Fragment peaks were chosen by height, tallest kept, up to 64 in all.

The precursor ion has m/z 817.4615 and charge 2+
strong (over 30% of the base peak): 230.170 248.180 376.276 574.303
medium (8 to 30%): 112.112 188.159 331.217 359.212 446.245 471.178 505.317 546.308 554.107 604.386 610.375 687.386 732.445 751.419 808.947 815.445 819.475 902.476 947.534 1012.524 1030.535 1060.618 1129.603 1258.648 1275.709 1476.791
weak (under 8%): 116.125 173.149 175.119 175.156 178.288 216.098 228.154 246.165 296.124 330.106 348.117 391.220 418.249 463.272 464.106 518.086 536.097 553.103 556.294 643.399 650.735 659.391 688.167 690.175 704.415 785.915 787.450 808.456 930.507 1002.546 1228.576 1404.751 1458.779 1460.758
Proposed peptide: (tmt)-ESQLQSQVEK(tmt)
Estimated probability: 99%
Modified residues: a TMT 6/10/11-plex tag on the N-terminus and a TMT 6/10/11-plex tag on K10
Calculated mass: 1632.9088 Da
Error: -0.2 ppm
Explained intensity: 66%
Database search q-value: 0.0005
Protein: Golgin subfamily A member 4 (Golga4, Q91VW5)
Protein positions: 1144-1153
Taxon: Mus musculus
Peak assignments:
- 216.098: int(SQ)
- 230.170: cleaved tag
- 331.217: a1
- 359.212: b1
- 376.276: y1
- 418.249: a2
- 446.245: b2
- 505.317: y2
- 546.308: a3
- 556.294: b3-H2O
- 574.303: b3
- 604.386: y3
- 659.391: a4
- 687.386: b4
- 732.445: y4
- 787.450: a5
- 808.456: precursor-H2O²⁺
- 808.947: precursor-NH3²⁺
- 815.445: b5
- 819.475: y5
- 902.476: b6
- 930.507: y6-NH3
- 947.534: y6
- 1002.546: a7
- 1012.524: b7-H2O
- 1030.535: b7
- 1060.618: y7
- 1129.603: b8
- 1258.648: b9
- 1275.709: y9

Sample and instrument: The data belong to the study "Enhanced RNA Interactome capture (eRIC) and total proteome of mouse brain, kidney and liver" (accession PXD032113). The sample was prepared from Mus musculus. The proteins were cleaved with trypsin. What were the spectra measured on? Orbitrap Fusion Lumos.